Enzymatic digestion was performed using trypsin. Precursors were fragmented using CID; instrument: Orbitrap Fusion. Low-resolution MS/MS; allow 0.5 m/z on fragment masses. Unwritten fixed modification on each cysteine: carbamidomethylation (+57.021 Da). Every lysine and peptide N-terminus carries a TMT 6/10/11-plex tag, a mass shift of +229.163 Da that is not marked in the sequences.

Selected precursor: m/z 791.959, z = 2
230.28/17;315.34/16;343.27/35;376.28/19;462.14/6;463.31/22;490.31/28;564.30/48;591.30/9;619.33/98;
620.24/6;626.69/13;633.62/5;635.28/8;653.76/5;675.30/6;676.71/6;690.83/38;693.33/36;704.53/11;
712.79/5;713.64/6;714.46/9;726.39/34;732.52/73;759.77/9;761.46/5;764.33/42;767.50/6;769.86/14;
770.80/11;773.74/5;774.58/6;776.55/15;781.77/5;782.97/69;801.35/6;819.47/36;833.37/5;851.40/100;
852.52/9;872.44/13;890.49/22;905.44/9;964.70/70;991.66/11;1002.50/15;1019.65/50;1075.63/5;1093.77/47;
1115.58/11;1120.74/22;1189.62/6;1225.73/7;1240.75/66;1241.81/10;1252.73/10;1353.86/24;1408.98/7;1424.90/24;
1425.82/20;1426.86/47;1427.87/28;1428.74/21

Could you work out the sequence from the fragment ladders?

The uncharged mass of the precursor at m/z 791.959 (2+) is 1581.903 Da.

y series | from C-terminus | start H2O + H+ (19.018):
y1 376.28: +357.26 = K(+229.16)
y2 463.31: +87.03 = S
y3 564.30: +100.99 = T
y4 693.33: +129.03 = E
y5 764.33: +71.00 = A
y6 851.40: +87.07 = S
y7 964.70: +113.30 = L/I
y8 1093.77: +129.07 = E
y9 1240.75: +146.98 = F
Delta (MH+ - last y): 342.16 = L/I with the terminal +229.16

The b ladder begins at 1.007 (a proton) and is read from the N-terminus:
b1 343.27: +342.26 = L/I with the terminal +229.16
b2 490.31: +147.04 = F
b3 619.33: +129.02 = E
b4 732.52: +113.19 = L/I
b5 819.47: +86.95 = S
b6 890.49: +71.02 = A
b7 1019.65: +129.16 = E
b8 1120.74: +101.09 = T
Step from the last b ion to MH+ less water: 444.16 = tentatively K(+229.16) + S, order unknown

Assigned peptide LFEISAETSK, theoretical mass 1581.902 Da. Note that the steps do not separate L from I.

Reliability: 99%
Fragment annotation:
ion	m/z
y1	376.28
y2	463.31
y3	564.30
y4	693.33
y5	764.33
y6	851.40
y7	964.70
y8	1093.77
y9	1240.75
b1	343.27
b2	490.31
b3	619.33
b4	732.52
b5	819.47
b6	890.49
b7	1019.65
b8	1120.74
y4-H2O	675.30
y6-H2O	833.37
y8-H2O	1075.63
b4-H2O	714.46
b5-H2O	801.35
b6-H2O	872.44
b9-H2O	1189.62
a1	315.34
a2	462.14
a3	591.30
a4	704.53
precursor-H2O^2+	782.97
b3 iso1	620.24
y6 iso1	852.52
y9 iso1	1241.81